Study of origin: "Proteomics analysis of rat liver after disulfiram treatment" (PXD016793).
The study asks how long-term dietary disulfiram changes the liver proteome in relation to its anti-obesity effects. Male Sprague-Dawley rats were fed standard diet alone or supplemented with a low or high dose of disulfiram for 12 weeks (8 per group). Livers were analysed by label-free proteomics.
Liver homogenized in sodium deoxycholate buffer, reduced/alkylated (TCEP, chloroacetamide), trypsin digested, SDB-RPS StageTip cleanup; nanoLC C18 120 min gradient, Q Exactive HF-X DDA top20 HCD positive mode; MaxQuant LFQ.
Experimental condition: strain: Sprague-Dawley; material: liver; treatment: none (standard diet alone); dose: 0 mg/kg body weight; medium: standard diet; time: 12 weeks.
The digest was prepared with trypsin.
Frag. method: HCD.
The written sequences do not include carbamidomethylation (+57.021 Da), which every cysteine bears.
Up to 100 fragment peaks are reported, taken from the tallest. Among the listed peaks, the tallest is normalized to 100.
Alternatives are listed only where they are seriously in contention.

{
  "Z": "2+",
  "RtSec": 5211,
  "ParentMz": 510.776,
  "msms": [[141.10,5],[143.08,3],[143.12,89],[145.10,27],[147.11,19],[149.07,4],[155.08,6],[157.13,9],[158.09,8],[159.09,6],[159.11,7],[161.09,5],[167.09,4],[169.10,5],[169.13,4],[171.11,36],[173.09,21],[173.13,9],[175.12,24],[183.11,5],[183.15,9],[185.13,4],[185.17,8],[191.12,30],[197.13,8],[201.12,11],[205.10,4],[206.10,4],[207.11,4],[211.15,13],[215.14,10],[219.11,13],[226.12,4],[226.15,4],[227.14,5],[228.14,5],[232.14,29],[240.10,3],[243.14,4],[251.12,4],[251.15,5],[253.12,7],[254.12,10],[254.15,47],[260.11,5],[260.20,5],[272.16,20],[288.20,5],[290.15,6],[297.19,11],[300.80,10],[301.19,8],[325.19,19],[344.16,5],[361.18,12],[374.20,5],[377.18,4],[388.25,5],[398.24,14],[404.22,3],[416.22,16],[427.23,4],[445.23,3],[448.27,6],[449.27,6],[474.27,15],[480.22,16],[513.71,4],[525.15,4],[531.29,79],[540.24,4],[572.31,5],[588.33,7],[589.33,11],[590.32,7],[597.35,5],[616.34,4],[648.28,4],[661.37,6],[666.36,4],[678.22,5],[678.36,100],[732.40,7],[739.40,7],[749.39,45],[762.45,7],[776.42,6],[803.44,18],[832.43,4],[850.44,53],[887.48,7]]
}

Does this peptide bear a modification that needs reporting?
No, there is none to report.

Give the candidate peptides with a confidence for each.
GITAFGLEGR (confidence 99%)

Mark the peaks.
* 143.12 = a2
* 145.10 = int(TA-CO)
* 155.08 = int(TA-H2O)
* 158.09 = y1-NH3
* 171.11 = b2
* 173.09 = int(TA)
* 175.12 = y1
* 191.12 = int(AF-CO)
* 197.13 = int(IT-H2O)
* 205.10 = int(FG)
* 215.14 = int(IT)
* 219.11 = int(AF)
* 232.14 = y2
* 243.14 = int(LE)
* 254.15 = b3-H2O
* 272.16 = b3
* 325.19 = b4-H2O
* 344.16 = y3-NH3
* 361.18 = y3
* 474.27 = y4
* 531.29 = y5
* 678.36 = y6
* 749.39 = y7
* 832.43 = y8-H2O
* 850.44 = y8

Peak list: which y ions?
y1, y2, y3, y4, y5, y6, y7 and y8.

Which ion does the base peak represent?
The ion at m/z 678.36 is y6, corresponding to the last 6 residues (FGLEGR), charge 1+.

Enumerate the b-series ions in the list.
b2 and b3.

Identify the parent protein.
Granzyme A (Gzma, Q8CJF4), residues 223 to 232.